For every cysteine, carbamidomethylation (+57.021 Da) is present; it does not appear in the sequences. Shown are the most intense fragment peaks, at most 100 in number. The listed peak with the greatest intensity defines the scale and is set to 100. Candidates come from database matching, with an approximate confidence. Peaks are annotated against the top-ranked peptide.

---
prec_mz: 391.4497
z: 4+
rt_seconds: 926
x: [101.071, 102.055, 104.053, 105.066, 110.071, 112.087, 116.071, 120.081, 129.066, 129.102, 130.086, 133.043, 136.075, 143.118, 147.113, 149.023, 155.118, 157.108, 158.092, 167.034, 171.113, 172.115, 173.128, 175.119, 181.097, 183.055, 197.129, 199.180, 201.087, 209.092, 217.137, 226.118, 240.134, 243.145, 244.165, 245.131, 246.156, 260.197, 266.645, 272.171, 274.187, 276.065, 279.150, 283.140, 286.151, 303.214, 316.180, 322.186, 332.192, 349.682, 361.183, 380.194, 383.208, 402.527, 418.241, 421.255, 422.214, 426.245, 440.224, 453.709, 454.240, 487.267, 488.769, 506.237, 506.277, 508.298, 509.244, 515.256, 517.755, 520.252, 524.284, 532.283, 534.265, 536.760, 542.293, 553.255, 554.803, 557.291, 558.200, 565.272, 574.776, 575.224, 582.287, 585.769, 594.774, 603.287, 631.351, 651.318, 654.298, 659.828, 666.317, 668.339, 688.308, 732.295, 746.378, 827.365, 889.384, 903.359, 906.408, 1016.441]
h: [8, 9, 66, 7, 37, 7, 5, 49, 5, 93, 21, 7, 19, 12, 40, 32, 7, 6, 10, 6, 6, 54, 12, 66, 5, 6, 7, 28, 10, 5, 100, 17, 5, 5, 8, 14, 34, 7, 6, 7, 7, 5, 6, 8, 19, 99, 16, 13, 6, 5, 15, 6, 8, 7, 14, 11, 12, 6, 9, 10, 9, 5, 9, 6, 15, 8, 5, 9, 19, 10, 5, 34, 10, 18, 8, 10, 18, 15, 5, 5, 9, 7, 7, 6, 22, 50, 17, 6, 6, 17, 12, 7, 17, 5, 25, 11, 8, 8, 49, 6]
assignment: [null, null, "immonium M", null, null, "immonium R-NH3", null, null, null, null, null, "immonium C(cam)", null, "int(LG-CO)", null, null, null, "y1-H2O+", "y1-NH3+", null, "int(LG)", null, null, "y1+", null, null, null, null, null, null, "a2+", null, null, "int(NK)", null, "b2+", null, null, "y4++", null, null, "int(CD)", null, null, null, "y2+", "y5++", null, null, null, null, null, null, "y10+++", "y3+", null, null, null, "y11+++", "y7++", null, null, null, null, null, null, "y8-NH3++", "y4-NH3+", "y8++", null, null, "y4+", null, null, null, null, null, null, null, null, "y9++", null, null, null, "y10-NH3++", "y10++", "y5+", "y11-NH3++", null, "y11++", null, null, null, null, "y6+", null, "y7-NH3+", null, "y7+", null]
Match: MILGNKCDVNDKR
Estimated probability: 0.99
Formula: C63H111N21O21S2 | Precursor mass error: -0.5 ppm | Intensity explained: 44% | Cleavages seen: 11 of 12 | Order not fixed by the main ion series: M1-I2

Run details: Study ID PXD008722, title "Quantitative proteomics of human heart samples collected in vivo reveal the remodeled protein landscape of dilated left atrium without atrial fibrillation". Species of origin: Homo sapiens. The sample: material: right atrium biopsy; clinical group: mitral valve regurgitation; fraction: 2. Digested with trypsin. Instrument used: Q Exactive. Fragmentation used: HCD.